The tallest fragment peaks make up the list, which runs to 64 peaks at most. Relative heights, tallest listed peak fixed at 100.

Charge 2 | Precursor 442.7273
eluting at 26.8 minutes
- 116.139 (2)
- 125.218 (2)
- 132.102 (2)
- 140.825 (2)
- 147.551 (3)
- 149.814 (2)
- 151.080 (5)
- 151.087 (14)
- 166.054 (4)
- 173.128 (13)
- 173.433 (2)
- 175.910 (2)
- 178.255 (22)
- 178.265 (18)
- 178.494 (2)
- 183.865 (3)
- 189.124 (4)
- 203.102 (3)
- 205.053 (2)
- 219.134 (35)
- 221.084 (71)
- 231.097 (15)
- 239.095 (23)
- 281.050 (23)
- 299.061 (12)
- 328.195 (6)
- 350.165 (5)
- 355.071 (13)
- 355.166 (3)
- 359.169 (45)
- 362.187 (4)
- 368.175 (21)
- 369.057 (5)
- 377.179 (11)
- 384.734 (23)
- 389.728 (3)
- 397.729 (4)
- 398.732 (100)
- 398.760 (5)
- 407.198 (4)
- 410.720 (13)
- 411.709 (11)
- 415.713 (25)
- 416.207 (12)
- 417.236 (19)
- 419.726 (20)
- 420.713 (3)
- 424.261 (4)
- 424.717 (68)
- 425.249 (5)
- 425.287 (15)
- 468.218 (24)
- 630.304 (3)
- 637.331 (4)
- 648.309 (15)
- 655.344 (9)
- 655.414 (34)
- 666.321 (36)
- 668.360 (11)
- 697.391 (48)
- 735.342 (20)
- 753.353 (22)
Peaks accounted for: 666.321 (b6), 219.134 (y2), 468.218 (b4), 753.353 (b7), 368.175 (b7-H2O^2+), 735.342 (b7-H2O), 417.236 (y4), 648.309 (b6-H2O), 377.179 (b7^2+), 655.344 (y6), 637.331 (y6-H2O), 132.102 (y1)
Candidates, best first:
  TQHTPTSI - 90%
Mods: none; Chemical formula: C37H61N11O14; Theoretical neutral mass: 883.4399 Da; Share of listed intensity explained: 23%; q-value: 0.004; Observed mass: 883.440 Da; Order not shown by the fragments: T1-Q2, H3-T4, P5-T6

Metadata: The sample was obtained from Homo sapiens. No enzymatic digestion preceded the measurement of these peptides. Fragmentation by CID; spectra measured on Orbitrap Fusion Lumos.